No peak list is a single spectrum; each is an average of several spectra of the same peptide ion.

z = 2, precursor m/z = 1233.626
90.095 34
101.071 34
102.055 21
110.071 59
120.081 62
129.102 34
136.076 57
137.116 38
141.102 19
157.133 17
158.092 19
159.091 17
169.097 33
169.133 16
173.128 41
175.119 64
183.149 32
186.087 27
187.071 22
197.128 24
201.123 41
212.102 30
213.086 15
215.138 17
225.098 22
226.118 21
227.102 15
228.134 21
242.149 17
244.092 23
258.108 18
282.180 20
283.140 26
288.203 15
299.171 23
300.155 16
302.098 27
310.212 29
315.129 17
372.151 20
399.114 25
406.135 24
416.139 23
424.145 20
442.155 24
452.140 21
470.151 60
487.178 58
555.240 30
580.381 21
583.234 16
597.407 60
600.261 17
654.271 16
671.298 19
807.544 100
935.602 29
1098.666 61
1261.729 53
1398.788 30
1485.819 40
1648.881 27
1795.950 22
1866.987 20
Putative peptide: N(deam)GENALAFYSHYYQPLPLVLR
Chance of being right: 90%
Lower-ranked matches: NGEN(deam)ALAFYSHYYQPLPLVLR (10%)
The site of the modification is ambiguous.
Modifications: deamidation on N1; Theoretical neutral mass: 2465.2379 Da; Intensity explained: 66%; Source protein: Bifunctional aspartokinase/homoserine dehydrogenase 1 (thrA, P00561); Species: Escherichia coli
Annotated peaks for the first candidate:
immonium Q	101.071
immonium E	102.055
immonium H	110.071
immonium F	120.081
immonium Y	136.076
y1-NH3	158.092
y1	175.119
internal-NA	186.087
internal-GE	187.071
internal-SH	225.098
internal-QP	226.118
internal-EN	244.092
y2	288.203
internal-NAL	299.171
b3	302.098
internal-PLV	310.212
internal-ENA	315.129
internal-GENA	372.151
b4-NH3	399.114
b4	416.139
b5-NH3	470.151
b5	487.178
y5-NH3	580.381
b6-NH3	583.234
y5	597.407
b6	600.261
b7-NH3	654.271
b7	671.298
y7	807.544
y8	935.602
y9	1098.666
y10	1261.729
y11	1398.788
y12	1485.819
y13	1648.881
y14	1795.950
y15	1866.987

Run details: The sample is from Escherichia coli. The fragmentation method was HCD.